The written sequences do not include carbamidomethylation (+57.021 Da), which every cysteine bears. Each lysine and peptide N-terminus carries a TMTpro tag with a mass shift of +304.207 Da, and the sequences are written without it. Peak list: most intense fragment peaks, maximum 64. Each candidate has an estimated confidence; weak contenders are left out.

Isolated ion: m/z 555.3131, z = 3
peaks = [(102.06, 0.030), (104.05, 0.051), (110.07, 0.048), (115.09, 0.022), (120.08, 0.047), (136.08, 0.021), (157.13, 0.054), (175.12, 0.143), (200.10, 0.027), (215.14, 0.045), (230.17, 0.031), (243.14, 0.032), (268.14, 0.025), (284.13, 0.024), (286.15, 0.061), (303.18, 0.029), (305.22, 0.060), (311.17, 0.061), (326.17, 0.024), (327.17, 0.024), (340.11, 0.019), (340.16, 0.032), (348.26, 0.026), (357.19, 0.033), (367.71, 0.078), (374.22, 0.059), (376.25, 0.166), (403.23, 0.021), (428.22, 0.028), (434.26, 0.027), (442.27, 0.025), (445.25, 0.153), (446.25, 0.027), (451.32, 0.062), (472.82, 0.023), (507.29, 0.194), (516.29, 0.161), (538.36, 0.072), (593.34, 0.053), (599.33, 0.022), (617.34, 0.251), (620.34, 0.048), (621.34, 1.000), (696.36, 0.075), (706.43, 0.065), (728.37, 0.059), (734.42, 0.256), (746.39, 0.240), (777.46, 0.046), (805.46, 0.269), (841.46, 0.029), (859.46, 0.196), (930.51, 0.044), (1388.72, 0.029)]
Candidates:
#1 AMNLALETAAAQR - high, 99%
PTMs: only the fixed ones
Elemental formula: C64[13C]7H123N19[15N]2O22S
Error: +7.6 ppm
Explained intensity: 81%
Backbone bonds with an ion: 12 of 12
Organism: Mus musculus
Measured neutral mass: 1662.917 Da
Residues the ladder does not order: none
Fragment matches: 102.06 imm. E | 104.05 imm. M | 175.12 y1 | 200.10 internal AQ | 215.14 internal LE-CO | 243.14 internal LE | 286.15 y2-NH3 | 303.18 y2 | 305.22 intact tag | 348.26 a1 | 357.19 y3-NH3 | 374.22 y3 | 376.25 b1 | 428.22 y4-NH3 | 445.25 y4 | 507.29 b2 | 516.29 y5 | 593.34 a3 | 599.33 y6-H2O | 617.34 y6 | 621.34 b3 | 706.43 a4 | 728.37 y7-H2O | 734.42 b4 | 746.39 y7 | 777.46 a5 | 805.46 b5 | 841.46 y8-H2O | 859.46 y8 | 930.51 y9

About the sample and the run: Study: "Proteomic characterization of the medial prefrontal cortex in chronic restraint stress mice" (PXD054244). Derived from Mus musculus. Sample details: material: medial prefrontal cortex. Protease used: trypsin. Data acquired on Orbitrap Fusion Lumos.